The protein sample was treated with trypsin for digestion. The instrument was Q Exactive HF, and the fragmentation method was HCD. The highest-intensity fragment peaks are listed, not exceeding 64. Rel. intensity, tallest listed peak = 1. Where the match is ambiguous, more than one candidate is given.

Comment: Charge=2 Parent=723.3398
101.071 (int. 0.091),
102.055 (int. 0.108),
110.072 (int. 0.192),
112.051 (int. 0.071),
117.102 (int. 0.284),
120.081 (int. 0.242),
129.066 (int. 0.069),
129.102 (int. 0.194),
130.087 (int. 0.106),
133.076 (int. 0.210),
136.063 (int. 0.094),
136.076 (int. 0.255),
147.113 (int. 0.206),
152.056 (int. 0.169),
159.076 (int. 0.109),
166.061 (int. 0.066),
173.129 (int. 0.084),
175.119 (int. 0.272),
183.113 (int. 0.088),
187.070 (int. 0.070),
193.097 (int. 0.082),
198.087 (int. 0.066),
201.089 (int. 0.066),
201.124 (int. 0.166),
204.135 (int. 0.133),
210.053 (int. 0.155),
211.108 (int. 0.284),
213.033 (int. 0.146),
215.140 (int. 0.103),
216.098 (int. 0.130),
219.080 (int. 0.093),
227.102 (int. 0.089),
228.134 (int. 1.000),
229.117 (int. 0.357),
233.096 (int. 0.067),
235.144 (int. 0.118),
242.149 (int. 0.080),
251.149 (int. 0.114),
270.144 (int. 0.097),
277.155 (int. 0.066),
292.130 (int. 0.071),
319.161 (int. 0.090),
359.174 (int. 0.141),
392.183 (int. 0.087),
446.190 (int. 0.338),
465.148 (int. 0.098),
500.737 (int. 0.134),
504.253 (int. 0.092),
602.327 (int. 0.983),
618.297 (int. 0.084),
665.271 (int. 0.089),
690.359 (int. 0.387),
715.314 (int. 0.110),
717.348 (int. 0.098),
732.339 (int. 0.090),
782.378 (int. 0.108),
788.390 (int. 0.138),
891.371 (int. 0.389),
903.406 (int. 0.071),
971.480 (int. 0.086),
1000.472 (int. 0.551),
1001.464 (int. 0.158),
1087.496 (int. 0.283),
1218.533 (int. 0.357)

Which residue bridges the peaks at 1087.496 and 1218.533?
The difference is 131.037, which corresponds to methionine (M), residue mass 131.040.

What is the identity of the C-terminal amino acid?
That is arginine (R).

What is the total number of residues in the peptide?
The peptide is 14 residues long.

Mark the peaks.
{"y1+": 175.119, "y6+": 602.327, "y7+": 717.348, "y8+": 788.390, "y9+": 903.406, "y10+": 1000.472, "y10++": 500.737, "y11+": 1087.496, "y12+": 1218.533, "b2+": 228.134, "b3+": 359.174, "b2-NH3+": 211.108, "immonium Q": 101.071}

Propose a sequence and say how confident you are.
VQMSPDADPSSGVR
How sure: secure, 99%

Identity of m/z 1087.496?
It is y11+ at m/z 1087.496: the last 11 residues (SPDADPSSGVR), charge 1+.

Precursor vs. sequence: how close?
Theory gives m/z 723.3381; the error is then +2.4 ppm.

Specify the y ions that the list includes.
y1, y6, y7, y8, y9, y10, y11 and y12.

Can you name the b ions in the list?
b2 and b3.